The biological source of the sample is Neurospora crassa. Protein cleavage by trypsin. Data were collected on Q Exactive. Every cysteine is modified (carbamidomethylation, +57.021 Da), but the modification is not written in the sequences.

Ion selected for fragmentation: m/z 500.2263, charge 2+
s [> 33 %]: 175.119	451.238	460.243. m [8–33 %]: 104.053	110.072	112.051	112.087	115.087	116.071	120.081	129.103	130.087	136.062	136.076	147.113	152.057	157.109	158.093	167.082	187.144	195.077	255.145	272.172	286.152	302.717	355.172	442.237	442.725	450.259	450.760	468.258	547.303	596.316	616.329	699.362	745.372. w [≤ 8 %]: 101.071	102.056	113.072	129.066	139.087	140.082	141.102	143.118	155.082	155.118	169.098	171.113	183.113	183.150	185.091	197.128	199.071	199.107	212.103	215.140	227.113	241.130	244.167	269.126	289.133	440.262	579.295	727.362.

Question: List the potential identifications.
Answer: RES[Phospho]IQMR
Reliability: confident, 99%
Other candidates: none in contention

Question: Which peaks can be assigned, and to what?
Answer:
- 175.119: y1
- 547.303: y4
- 286.152: b2
- 157.109: y1-H2O
- 158.093: y1-NH3
- 289.133: y2-NH3
- 616.329: y5-H3PO4
- 745.372: y6-H3PO4
- 269.126: b2-NH3
- 355.172: b3-H3PO4
- 468.258: b4-H3PO4
- 596.316: b5-H3PO4
- 727.362: b6-H3PO4
- 451.238: parent-H3PO4 2+
- 101.071: Q immonium
- 102.056: E immonium
- 104.053: M immonium
- 112.087: R-NH3 immonium

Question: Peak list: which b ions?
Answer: b2.

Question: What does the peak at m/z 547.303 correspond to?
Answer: m/z 547.303 is labelled y4, which refers to the last 4 residues (IQMR), charge 1+.

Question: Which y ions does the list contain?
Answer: y1 and y4.

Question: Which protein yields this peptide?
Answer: non-specific serine/threonine protein kinase (stk-31, Q7S6A6), residues 687 to 693.